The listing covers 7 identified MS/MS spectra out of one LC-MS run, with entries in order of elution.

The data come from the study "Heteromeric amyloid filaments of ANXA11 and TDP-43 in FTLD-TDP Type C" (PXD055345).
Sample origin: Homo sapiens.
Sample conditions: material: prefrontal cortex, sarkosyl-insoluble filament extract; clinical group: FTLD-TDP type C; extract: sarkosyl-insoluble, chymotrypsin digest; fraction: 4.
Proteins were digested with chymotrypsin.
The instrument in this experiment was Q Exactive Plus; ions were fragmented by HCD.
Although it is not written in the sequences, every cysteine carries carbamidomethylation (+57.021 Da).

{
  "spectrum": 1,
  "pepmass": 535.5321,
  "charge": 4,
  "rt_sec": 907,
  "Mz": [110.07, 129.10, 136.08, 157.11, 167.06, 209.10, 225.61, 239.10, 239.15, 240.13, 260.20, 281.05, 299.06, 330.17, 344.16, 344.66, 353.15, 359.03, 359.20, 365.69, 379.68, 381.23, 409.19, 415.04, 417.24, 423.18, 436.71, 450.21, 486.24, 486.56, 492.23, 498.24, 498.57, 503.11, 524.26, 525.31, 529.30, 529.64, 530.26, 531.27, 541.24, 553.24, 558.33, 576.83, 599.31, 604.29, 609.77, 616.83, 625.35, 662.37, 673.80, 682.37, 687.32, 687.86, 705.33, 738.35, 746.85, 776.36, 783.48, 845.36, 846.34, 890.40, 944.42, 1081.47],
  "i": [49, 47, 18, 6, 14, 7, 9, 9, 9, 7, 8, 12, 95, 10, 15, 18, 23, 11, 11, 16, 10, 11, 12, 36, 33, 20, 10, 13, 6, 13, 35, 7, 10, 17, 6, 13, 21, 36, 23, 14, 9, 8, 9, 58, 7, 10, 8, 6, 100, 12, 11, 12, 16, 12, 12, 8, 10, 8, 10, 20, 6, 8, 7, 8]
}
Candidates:
#1 HASGPPGTANPPSANPKAKPSR 99%
Protein: IQ motif and SEC7 domain-containing protein 2 (IQSEC2, Q5JU85)
Measured neutral mass: 2138.099 Da
What each peak is:
359.20  y3
558.33  y5
783.48  y7
576.83  y11²⁺
625.35  y12²⁺
417.24  y12³⁺
682.37  y13²⁺
209.10  b2
353.15  b4
450.21  b5
225.61  b5²⁺
604.29  b7
705.33  b8
776.36  b9
890.40  b10
157.11  y1-H2O
616.83  y12-NH3²⁺
687.32  b8-H2O
344.16  b8-H2O²⁺
379.68  b9-H2O²⁺
436.71  b10-H2O²⁺
531.27  p-NH3⁴⁺
110.07  imm H

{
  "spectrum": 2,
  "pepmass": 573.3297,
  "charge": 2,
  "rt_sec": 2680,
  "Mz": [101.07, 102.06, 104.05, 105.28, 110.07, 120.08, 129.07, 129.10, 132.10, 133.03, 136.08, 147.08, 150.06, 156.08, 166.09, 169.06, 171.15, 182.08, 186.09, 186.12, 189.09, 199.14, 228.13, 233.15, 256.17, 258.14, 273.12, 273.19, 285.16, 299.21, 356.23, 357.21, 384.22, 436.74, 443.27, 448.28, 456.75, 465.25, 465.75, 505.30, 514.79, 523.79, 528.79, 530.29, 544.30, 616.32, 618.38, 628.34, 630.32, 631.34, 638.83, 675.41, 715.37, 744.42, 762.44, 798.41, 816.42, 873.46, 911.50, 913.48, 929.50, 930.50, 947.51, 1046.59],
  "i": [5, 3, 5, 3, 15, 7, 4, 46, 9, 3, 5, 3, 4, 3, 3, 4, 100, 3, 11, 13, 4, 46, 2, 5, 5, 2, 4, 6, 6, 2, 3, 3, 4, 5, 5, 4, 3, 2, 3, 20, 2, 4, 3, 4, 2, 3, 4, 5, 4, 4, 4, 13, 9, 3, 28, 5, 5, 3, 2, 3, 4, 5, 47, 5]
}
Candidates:
#1 VVGQSGLGKSTL 99%
Measured neutral mass: 1144.645 Da
What each peak is:
132.10  y1
233.15  y2
448.28  y4
505.30  y5
618.38  y6
675.41  y7
762.44  y8
947.51  y10
1046.59  y11
523.79  y11²⁺
199.14  b2
256.17  b3
384.22  b4
744.42  y8-H2O
873.46  y9-NH3
436.74  y9-H2O²⁺
929.50  y10-H2O
930.50  y10-NH3
465.25  y10-H2O²⁺
465.75  y10-NH3²⁺
514.79  y11-H2O²⁺
171.15  a2
356.23  a4
186.09  int. GQ
186.12  int. GK
189.09  int. ST
228.13  int. GLG
258.14  int. SGL
273.12  int. GQS
285.16  int. VGQ
299.21  int. LGK
101.07  imm Q

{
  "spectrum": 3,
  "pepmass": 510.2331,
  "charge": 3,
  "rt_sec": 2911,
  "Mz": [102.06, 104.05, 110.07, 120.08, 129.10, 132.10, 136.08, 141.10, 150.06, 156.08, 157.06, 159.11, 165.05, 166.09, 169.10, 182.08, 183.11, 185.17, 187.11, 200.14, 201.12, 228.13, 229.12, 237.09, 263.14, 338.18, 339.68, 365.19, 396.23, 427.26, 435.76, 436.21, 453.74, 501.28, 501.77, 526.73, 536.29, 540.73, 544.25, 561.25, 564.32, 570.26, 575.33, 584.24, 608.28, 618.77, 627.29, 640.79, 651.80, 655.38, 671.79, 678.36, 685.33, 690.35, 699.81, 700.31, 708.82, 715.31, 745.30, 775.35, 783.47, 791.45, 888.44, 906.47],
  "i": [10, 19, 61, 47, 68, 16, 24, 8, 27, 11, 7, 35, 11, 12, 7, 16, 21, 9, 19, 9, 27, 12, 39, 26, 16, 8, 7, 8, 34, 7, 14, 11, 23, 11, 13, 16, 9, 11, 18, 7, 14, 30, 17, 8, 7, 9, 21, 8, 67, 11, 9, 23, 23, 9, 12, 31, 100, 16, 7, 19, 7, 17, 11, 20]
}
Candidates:
#1 VSSDFGNHPTSHLM 90%
Protein: UDP-N-acetylglucosamine--peptide N-acetylglucosaminyltransferase 110 kDa subunit (OGT, O15294)
Measured neutral mass: 1527.677 Da
What each peak is:
150.06  y1
263.14  y2
685.33  y6
671.79  y12²⁺
715.31  y13²⁺
187.11  b2
169.10  b2-H2O
159.11  a2
338.18  int. SHL
104.05  imm M
110.07  imm H
120.08  imm F

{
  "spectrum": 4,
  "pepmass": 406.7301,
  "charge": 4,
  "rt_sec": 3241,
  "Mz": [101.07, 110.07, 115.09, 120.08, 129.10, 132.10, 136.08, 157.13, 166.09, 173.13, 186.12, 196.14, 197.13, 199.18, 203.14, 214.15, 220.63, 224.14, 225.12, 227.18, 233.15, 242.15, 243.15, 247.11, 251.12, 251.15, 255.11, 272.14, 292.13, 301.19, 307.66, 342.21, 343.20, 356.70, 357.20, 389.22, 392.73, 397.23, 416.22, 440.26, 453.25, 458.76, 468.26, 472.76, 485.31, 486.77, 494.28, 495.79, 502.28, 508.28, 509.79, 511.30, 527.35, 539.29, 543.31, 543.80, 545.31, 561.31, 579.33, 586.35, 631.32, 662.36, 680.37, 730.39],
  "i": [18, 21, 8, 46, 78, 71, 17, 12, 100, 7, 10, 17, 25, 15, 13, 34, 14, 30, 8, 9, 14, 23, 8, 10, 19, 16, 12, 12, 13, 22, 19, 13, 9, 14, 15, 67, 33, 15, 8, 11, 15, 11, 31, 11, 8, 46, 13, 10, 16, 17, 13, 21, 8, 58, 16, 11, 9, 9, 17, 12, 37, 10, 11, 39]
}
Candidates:
#1 DRPVAIGGKVEVRPM 99%
Protein: Dihydrolipoyllysine-residue succinyltransferase component of 2-oxoglutarate dehydrogenase complex, mitochondrial (DLST, P36957)
Measured neutral mass: 1622.891 Da
What each peak is:
247.11  y2
502.28  y4
631.32  y5
730.39  y6
486.77  y9²⁺
543.31  y10²⁺
272.14  b2
468.26  b4
539.29  b5
255.11  b2-NH3
440.26  a4
511.30  a5
242.15  int. AIG
243.15  int. GGK
342.21  int. GGKV

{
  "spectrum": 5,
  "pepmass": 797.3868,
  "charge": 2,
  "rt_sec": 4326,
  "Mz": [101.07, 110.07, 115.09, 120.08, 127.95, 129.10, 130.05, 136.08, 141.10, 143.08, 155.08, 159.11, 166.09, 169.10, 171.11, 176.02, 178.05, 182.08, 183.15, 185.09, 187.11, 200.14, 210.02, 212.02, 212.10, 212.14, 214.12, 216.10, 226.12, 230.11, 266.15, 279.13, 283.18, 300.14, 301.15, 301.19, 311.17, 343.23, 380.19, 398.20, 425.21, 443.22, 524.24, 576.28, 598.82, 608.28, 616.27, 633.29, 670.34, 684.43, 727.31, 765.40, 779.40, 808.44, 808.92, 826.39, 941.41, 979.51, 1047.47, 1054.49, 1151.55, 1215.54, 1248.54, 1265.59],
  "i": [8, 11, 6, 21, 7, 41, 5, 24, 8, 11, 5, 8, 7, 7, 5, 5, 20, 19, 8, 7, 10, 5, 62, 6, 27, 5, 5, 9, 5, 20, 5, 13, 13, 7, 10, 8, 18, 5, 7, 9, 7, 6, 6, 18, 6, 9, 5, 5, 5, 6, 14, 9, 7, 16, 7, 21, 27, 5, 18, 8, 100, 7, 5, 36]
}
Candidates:
#1 AASVNPIDVNMRSGY 99%
Protein: NAD(P)H oxidoreductase RTN4IP1, mitochondrial (RTN4IP1, Q8WWV3)
Measured neutral mass: 1592.759 Da
What each peak is:
182.08  y1
727.31  y6
826.39  y7
941.41  y8
1054.49  y9
1151.55  y10
576.28  y10²⁺
1265.59  y11
633.29  y11²⁺
143.08  b2
230.11  b3
443.22  b5
212.10  b3-H2O
311.17  b4-H2O
425.21  b5-H2O
115.09  a2
159.11  int. SV-CO
169.10  int. SV-H2O
187.11  int. SV
214.12  int. VN
301.15  int. SVN
398.20  int. SVNP
136.08  imm Y

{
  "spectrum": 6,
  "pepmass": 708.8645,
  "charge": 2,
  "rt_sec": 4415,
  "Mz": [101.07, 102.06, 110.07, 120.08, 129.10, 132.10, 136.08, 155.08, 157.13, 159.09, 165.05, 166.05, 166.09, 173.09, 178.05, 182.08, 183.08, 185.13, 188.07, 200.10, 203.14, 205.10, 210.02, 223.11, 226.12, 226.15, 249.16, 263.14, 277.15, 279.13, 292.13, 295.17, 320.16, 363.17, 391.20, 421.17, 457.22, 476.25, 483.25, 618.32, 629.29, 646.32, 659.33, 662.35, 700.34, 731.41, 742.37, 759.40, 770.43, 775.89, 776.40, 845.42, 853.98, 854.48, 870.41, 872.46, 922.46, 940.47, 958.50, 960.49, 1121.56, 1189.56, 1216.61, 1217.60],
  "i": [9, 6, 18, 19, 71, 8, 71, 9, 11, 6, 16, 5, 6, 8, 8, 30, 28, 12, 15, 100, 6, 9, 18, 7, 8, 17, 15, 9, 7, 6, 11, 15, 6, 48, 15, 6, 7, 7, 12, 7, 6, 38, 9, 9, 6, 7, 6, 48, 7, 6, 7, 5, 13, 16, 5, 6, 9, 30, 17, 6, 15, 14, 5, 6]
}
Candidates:
#1 AQYLPKEQYLY with an M+1 precursor 99%
Protein: Mitochondrial inner membrane m-AAA protease component AFG3L2 (AFG3L2, Q9Y4W6)
Measured neutral mass: 1415.714 Da (M+1 peak)
What each peak is:
182.08  y1
295.17  y2
940.47  y7
200.10  b2
363.17  b3
476.25  b4
958.50  b8
1121.56  b9
277.15  y2-H2O
922.46  y7-H2O
183.08  b2-NH3
421.17  int. EQY
483.25  int. PKEQ
646.32  int. PKEQY
759.40  int. PKEQYL
101.07  imm Q
102.06  imm E
136.08  imm Y

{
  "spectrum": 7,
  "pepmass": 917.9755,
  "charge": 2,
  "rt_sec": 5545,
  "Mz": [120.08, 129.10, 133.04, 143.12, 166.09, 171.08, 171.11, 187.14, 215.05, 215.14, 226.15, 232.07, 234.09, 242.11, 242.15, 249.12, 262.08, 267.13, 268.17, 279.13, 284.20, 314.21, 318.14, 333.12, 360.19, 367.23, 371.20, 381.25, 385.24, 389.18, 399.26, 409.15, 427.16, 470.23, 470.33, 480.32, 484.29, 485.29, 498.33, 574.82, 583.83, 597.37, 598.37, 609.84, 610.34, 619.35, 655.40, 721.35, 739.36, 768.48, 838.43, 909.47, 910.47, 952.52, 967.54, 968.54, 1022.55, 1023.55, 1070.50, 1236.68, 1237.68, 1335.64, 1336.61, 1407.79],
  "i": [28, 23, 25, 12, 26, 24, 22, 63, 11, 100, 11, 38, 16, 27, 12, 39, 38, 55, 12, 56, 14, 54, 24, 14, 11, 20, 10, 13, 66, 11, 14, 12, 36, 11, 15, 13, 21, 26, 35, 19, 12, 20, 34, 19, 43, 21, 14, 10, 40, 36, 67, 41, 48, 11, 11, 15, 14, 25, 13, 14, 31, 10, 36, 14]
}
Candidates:
#1 TLVALPKEDPTAVACTF with an M+2 precursor 99%
Protein: Coatomer subunit gamma-1 (COPG1, Q9Y678)
Measured neutral mass: 1833.936 Da (M+2 peak)
What each peak is:
166.09  y1
267.13  y2
427.16  y3
215.14  b2
314.21  b3
385.24  b4
498.33  b5
967.54  b9
1236.68  b12
249.12  y2-H2O
409.15  y3-H2O
367.23  b4-H2O
480.32  b5-H2O
609.84  b12-H2O²⁺
187.14  a2
470.33  a5
143.12  int. VA-CO
171.11  int. VA
226.15  int. PK
232.07  int. AC
234.09  int. CT-CO
242.15  int. AVA
262.08  int. CT
284.20  int. LVA
333.12  int. ACT
381.25  int. VALP
470.23  int. PKED
120.08  imm F
133.04  imm C(cam)
610.34  b12-H2O²⁺ isotope
968.54  b9 isotope
1237.68  b12 isotope